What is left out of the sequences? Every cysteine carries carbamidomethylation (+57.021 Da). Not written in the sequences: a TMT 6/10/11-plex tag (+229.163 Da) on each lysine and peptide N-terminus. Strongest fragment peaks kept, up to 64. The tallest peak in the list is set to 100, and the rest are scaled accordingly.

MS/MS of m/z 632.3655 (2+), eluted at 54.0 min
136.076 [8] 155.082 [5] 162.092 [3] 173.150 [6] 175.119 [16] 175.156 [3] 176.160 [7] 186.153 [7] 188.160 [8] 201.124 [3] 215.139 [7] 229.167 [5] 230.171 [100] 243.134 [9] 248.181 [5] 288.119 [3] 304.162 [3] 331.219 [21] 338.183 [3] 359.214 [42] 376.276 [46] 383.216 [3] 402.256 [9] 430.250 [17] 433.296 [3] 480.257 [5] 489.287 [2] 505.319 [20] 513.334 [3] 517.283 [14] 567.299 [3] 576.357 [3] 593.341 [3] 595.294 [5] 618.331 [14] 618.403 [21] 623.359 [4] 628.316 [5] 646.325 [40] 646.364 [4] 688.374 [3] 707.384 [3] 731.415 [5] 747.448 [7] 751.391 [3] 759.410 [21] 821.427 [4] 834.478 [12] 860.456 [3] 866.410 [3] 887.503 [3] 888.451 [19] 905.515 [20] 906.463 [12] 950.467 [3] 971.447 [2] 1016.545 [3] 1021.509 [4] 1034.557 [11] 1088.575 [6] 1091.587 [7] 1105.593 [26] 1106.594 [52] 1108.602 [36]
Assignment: EASELEK
Confidence: confident
Also possible: none
PTMs: only the fixed ones
Formula: C49[13C]8H96N10[15N]2O19
Calculated mass: 1262.7124 Da
Precursor error: +3.2 ppm
Explained intensity: 61%
Precursor neutral mass: 1262.716 Da
Order not fixed by the main ion series: none
Marked peaks: 376.28: y1, 505.32: y2, 618.40: y3, 747.45: y4, 834.48: y5, 905.52: y6, 359.21: b1, 430.25: b2, 517.28: b3, 646.33: b4, 759.41: b5, 888.45: b6, 887.50: y6-H2O, 628.32: b4-H2O, 331.22: a1, 402.26: a2, 489.29: a3, 618.33: a4, 731.42: a5, 860.46: a6, 623.36: prec-H2O²⁺, 215.14: internal-EL-CO, 243.13: internal-EL, 288.12: internal-ASE, 230.17: intact tag

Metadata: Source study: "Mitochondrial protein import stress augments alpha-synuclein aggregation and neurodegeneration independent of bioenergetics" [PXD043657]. The sample was prepared from Mus musculus. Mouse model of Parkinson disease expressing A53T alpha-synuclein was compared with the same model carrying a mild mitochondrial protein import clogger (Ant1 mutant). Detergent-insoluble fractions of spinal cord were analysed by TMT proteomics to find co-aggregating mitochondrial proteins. Experimental condition: material: spinal cord, Triton X-100 insoluble fraction; extract: 0.5% Triton X-100 insoluble fraction. Digestion: trypsin. For these measurements the instrument was Orbitrap Fusion Lumos.